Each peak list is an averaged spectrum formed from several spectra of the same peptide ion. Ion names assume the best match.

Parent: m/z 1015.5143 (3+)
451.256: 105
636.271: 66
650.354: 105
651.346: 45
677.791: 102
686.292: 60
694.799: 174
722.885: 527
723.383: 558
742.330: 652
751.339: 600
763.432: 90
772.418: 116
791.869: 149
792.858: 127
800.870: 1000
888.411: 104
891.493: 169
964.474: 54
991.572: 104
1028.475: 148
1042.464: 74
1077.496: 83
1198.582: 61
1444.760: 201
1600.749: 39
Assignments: y3 +YLR 451.26; y5 +QA 650.35; y6 +I 763.43; y7 +Q 891.49; y12 1444.76; y12++ 722.89; y13++ +V 772.42; b16++ 694.80; b17++ +L 751.34; b18 +V 1600.75; b18++ 800.87; b23++ 1077.50; b16-NH3++ 686.29; b17-H2O++ 742.33; b18-H2O++ 791.87; y5 13C 651.35; y12++ 13C 723.38
Possible peptides:
  HQGTGASGASSSATSTLVPEDLVQIQAYLR (good)
Chemical formula: C129H210N38O47
Calculated mass: 3043.5211 Da
Cleavages seen: 7 of 29
Order taken from the database: H1-T16, P19-V23, Q26-A27, Y28-R30

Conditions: The sample comes from Zea mays. Fragmentation mode: CID.